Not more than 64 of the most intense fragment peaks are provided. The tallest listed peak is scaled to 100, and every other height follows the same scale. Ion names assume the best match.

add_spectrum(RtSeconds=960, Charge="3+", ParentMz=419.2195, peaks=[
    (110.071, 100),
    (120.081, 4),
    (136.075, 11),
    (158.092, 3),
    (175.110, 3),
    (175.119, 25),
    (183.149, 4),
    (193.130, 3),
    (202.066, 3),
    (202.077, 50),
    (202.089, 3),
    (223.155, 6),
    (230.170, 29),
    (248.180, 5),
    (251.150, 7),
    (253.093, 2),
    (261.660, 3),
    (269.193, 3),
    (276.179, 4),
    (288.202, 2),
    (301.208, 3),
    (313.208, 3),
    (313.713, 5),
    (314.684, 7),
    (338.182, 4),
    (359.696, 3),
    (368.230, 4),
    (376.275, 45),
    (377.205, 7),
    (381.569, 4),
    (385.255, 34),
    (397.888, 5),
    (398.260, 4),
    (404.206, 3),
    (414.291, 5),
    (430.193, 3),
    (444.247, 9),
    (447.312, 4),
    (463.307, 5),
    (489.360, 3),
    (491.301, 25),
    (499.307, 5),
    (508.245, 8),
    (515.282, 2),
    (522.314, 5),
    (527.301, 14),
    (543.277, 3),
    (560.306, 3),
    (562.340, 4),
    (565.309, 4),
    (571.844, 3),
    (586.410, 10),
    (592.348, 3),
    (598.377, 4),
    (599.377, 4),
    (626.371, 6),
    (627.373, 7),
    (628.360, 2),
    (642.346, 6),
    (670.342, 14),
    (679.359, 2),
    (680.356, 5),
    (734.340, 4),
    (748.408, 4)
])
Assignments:
175.119 → y1
288.202 → y2
385.255 → y3
193.130 → y3^2+
522.314 → y4
261.660 → y4^2+
748.408 → y6
377.205 → b1
508.245 → b2
734.340 → b4
158.092 → y1-NH3
368.230 → y3-NH3
444.247 → b2-CH4SO
670.342 → b4-CH4SO
397.888 → precursor-CH4SO^3+
110.071 → imm H
230.170 → whole tag
Sequence: (tmt)-M(ox)MPEHPLR - strong, 95%
Modifications: a TMT 6/10/11-plex tag on the N-terminus and oxidation on M1
Elemental formula: C51[13C]4H91N14[15N]O14S2
Error: -3.9 ppm
Backbone bonds with an ion: 6 of 7
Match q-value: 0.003
Precursor neutral mass: 1254.637 Da
Specificity: one end was not made by the enzyme

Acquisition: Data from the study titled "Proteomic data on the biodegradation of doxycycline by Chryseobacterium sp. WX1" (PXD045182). The biological source of the sample is Chryseobacterium sp. P567. Recorded for this sample: strain: WX1; material: cells; time: 24 h; medium: doxycycline degradation medium. Proteins were subjected to digestion with trypsin. Instrument: Orbitrap Exploris 480 (fragmentation by HCD).